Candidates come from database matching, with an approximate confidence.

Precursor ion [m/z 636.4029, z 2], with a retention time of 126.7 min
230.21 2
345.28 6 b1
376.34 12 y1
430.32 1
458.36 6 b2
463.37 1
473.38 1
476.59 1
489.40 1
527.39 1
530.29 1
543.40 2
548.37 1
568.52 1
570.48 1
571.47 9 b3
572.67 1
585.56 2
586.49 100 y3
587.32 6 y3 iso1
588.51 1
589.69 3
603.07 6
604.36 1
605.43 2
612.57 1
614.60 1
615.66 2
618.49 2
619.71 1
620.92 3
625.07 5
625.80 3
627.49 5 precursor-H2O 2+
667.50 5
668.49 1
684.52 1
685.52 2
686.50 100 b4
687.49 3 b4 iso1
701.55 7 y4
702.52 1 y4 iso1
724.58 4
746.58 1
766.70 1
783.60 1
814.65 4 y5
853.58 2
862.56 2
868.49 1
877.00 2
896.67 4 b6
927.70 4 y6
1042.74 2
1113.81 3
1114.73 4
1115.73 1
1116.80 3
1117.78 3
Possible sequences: {"(tmt)-DLLDPIK(tmt)": 0.99}
Error: +0.8 ppm
Matched intensity: 75%
Bond coverage: 5 of 6
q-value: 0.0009
Precursor neutral mass: 1270.791 Da
Stretches of unproven order: P5-I6

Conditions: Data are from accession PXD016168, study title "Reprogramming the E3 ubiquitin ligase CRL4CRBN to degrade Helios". This sample is of Homo sapiens origin. Sample details: run type: fraction series; strain: Jurkat; material: cells; health: T-cell acute lymphoblastic leukemia cell line; time: 4 hours; tmt channels: vehicle (DMSO) x3, ALV1 1 µM, ALV2 1 µM; fraction: 20. The digest was prepared with trypsin. Spectra were acquired by CID fragmentation; the instrument was Orbitrap Fusion Lumos. Fragment tolerance: 0.5 m/z.